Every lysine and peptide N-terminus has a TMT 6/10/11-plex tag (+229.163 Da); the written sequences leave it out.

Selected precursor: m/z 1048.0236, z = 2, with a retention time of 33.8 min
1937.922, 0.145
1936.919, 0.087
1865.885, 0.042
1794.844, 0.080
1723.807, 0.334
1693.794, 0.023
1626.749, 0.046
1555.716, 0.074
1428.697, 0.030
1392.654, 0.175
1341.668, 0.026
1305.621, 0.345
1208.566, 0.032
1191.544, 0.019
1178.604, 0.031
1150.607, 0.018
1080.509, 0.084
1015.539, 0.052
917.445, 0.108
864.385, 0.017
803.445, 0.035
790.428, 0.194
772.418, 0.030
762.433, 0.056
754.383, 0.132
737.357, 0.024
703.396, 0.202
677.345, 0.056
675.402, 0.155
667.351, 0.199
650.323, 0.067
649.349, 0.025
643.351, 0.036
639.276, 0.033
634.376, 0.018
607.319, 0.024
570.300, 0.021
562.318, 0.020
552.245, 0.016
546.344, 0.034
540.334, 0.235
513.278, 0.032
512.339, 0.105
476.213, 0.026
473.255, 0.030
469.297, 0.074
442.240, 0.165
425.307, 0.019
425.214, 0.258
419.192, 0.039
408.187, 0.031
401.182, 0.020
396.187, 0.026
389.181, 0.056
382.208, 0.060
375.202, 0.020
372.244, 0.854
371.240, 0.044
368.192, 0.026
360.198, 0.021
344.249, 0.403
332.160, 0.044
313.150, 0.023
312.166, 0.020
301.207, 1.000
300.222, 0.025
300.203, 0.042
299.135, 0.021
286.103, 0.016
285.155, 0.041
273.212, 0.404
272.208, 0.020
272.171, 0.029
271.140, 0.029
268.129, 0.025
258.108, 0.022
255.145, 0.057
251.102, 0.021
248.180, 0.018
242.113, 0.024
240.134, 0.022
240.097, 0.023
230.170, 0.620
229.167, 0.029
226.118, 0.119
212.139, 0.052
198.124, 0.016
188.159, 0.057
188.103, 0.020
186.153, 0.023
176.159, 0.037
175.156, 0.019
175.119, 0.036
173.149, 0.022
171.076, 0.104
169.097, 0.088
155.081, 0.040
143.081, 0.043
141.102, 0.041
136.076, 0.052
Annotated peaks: 175.12 y1; 272.17 y2; 442.24 y4; 513.28 y5; 570.30 y6; 667.35 y7; 754.38 y8; 917.45 y9; 1080.51 y10; 1208.57 y11; 1305.62 y12; 1392.65 y13; 1555.72 y14; 1626.75 y15; 1723.81 y16; 1794.84 y17; 301.21 b1; 372.24 b2; 469.30 b3; 540.33 b4; 703.40 b5; 790.43 b6; 1015.54 b8; 1178.60 b9; 1341.67 b10; 1428.70 b11; 255.15 y2-NH3; 312.17 y3-NH3; 425.21 y4-NH3; 650.32 y7-NH3; 737.36 y8-NH3; 1191.54 y11-NH3; 772.42 b6-H2O; 273.21 a1; 344.25 a2; 512.34 a4; 675.40 a5; 762.43 a6; 1150.61 a9; 141.10 internal AP-CO; 143.08 internal P(ox)G-CO; 155.08 internal PG; 169.10 internal AP; 171.08 internal P(ox)G; 198.12 internal PQ-CO; 226.12 internal PQ; 240.13 internal APA; 242.11 internal SPG; 251.10 internal YS; 268.13 internal P(ox)GP; 299.14 internal GAP(ox)G; 313.15 internal SPQ; 332.16 internal PAY; 389.18 internal PQY; 396.19 internal PGAP(ox)G; 419.19 internal PAYS; 476.21 internal YSPQ; 552.25 internal PQYY; 639.28 internal PQYYS; 136.08 Y immonium; 230.17 cleaved tag
Call: AAPAYSPQYYSPGAP(ox)GPR
Chance of being right: 75%

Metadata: Sampled organism(s): Haliotis discus hannai. Experimental condition: run type: fraction series; material: cerebral ganglion; time of day: 00:00 (group D) and 12:00 (group L) mixed in TMT set. Proteolysis was carried out with trypsin. MS2 spectra: HCD, acquired on LTQ FT.